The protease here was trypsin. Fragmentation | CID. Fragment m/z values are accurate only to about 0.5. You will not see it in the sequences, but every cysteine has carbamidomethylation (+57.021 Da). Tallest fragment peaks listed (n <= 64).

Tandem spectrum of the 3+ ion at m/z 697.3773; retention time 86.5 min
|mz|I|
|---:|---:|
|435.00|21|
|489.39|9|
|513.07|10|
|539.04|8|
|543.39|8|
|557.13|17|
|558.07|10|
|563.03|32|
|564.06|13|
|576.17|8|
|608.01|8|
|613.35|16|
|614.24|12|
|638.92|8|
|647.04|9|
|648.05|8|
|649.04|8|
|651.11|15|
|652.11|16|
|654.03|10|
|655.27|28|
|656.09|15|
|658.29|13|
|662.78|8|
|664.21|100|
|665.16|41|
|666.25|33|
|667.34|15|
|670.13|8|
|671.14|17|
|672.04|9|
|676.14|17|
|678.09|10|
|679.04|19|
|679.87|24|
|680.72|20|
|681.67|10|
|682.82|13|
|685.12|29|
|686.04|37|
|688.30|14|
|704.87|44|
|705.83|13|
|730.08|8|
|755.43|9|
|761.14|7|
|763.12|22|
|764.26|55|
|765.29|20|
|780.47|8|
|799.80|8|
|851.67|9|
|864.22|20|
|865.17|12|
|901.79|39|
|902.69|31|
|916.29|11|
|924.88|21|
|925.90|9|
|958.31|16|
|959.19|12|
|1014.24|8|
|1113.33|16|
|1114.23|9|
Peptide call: LQN[Deamidated]GVTATDLVLTVTQM[Oxidation]LR, 85%
Modified residues: deamidation on N3 and oxidation on M17; Chemical formula: C89H156N24O31S; Monoisotopic mass: 2089.1089 Da; Mass error: +0.6 ppm; Intensity explained: 46%; Measured neutral mass: 2089.110 Da
Ions assigned: 435.00 [y3], 563.03 [y4], 763.12 [y6], 864.22 [y7], 539.04 [y9 2+], 924.88 [y17 2+], 513.07 [b5], 685.12 [b7], 1014.24 [b10], 1113.33 [b11], 557.13 [b11 2+], 764.26 [b15 2+], 901.79 [b17 2+], 958.31 [b18 2+], 655.27 [b13-H2O 2+], 704.87 [b14-H2O 2+], 664.21 [y5 or b13 2+], 564.06 [y4 13C], 865.17 [y7 13C], 1114.23 [b11 13C]